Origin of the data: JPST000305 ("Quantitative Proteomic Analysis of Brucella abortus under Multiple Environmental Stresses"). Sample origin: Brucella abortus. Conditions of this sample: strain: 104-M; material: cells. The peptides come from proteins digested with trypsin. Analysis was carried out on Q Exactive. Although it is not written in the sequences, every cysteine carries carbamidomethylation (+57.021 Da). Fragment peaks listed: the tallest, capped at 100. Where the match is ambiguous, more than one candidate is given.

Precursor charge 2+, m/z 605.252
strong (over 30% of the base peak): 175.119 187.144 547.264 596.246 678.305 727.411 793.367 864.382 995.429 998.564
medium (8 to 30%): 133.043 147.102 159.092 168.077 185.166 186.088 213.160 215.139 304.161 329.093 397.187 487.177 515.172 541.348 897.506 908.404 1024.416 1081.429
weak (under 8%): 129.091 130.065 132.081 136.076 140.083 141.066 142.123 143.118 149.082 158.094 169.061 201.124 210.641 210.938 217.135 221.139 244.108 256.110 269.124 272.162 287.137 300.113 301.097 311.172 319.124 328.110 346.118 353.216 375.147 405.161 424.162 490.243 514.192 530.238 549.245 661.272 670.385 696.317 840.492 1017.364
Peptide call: QGCWMGWER (confident)
Mods: only the fixed ones | Elemental formula: C52H72N16O14S2 | Calculated monoisotopic mass: 1208.4855 Da | Bonds covered: 8 of 8 | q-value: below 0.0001 | Taxon: Brucella abortus | Measured neutral mass: 1208.489 Da | Stretches of unproven order: none
Ion assignments:
y1: 175.119
y2: 304.161
y3: 490.243
y4: 547.264
y5: 678.305
y6: 864.382
y7: 1024.416
y8: 1081.429
b2: 186.088
b3: 346.118
y2-NH3: 287.137
y4-NH3: 530.238
y5-NH3: 661.272
b2-H2O: 168.077
b2-NH3: 169.061
b3-H2O: 328.110
b3-NH3: 329.093
b4-H2O: 514.192
b4-NH3: 515.172
b8-H2O: 1017.364
a2: 158.094
precursor-H2O(2+): 596.246
int. GW: 244.108
int. WMG: 375.147
imm. C(cam): 133.043
imm. W: 159.092
Apparently also in the isolation window: LVTGIGEPLVGR, charge 2, m/z 605.86; its peaks: b2 213.160, y5 541.348, y6 670.385, y7 727.411, y8 840.492, y10 998.564